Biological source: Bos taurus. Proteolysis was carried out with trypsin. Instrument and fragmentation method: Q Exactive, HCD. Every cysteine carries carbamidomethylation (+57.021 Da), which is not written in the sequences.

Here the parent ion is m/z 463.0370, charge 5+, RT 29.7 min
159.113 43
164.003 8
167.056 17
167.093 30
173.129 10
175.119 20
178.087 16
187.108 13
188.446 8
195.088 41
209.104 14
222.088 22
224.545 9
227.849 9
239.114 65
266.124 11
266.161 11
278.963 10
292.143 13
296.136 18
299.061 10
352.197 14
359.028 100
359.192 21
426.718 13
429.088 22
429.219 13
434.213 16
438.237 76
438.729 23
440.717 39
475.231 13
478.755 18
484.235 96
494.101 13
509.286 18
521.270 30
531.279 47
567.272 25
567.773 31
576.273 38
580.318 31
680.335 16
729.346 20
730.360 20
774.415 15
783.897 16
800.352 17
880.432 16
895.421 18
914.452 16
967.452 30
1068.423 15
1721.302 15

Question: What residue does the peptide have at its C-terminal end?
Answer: Lysine, i.e. K.

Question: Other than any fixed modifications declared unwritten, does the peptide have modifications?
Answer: None to report.

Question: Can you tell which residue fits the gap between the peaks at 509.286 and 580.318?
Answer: Gap 71.032: alanine (A), residue mass 71.037.

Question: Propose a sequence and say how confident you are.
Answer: THLDRQESPSVSVTGHAAPGHK
ID confidence: 0.99
Not ruled out: none

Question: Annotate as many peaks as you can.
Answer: 159.113 [int(SV-CO)], 167.093 [int(GH-CO)], 187.108 [int(SV)], 195.088 [int(GH)], 209.104 [int(HA)], 239.114 [b2+], 266.124 [int(GHA)], 266.161 [y2-H2O+], 292.143 [int(PGH)], 296.136 [int(TGH)], 352.197 [b3+], 359.192 [y7++], 429.219 [y9-H2O++], 438.237 [y4+], 440.717 [b7++], 475.231 [b8-H2O++], 478.755 [y10-H2O++], 484.235 [b8++], 509.286 [y5+], 531.279 [y11++], 567.272 [b10-H2O++], 567.773 [b10-NH3++], 576.273 [b10++], 580.318 [y6+], 774.415 [y8+], 880.432 [b7+], 914.452 [y18-NH3++], 967.452 [b8+]

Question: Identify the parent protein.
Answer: Zinc-alpha-2-glycoprotein (AZGP1, Q3ZCH5), residues 196 to 217.

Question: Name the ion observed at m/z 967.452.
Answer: m/z 967.452: b8+, the first 8 residues (THLDRQES), charge 1+.

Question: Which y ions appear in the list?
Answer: y4, y5, y6, y7, y8 and y11.

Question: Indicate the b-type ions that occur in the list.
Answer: b2, b3, b7, b8 and b10.